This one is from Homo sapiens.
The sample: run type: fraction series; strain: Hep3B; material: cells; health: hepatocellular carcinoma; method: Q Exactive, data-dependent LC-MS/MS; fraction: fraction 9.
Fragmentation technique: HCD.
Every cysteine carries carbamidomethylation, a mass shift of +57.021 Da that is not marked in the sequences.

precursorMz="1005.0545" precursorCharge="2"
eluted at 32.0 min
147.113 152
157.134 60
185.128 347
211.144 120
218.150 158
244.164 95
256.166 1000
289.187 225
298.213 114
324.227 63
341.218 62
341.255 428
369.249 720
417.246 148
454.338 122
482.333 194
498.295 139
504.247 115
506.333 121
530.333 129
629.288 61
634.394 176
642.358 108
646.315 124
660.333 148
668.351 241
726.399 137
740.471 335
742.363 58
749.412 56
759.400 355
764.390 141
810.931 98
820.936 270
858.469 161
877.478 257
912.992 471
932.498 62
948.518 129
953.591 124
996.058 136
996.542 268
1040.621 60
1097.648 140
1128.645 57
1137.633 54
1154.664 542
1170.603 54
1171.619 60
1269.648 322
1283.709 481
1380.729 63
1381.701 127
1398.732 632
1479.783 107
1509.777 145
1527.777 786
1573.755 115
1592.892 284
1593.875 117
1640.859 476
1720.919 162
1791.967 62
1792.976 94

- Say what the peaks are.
  147.113,y1
218.150,y2
289.187,y3
417.246,y4
530.333,y5
740.471,y7
953.591,y9
1040.621,y10
1097.648,y11
1154.664,y12
1283.709,y13
642.358,y13++
1398.732,y14
1527.777,y15
764.390,y15++
1640.859,y16
820.936,y16++
877.478,y17++
912.992,y18++
948.518,y19++
185.128,b2
256.166,b3
369.249,b4
482.333,b5
726.399,b7
1269.648,b13
1479.783,b15
1720.919,b17
1791.967,b18
1137.633,y12-NH3
1380.729,y14-H2O
1381.701,y14-NH3
1509.777,y15-H2O
157.134,a2
341.255,a4
454.338,a5
996.058,p-H2O++
996.542,p-NH3++
211.144,int PL
298.213,int ALL
324.227,int PLL
1792.976,b18 isotope

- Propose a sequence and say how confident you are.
  - LAALLEDEGGSGRPLLQAAK (confidence 99%)

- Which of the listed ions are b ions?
  b2, b3, b4, b5, b7, b13, b15, b17 and b18.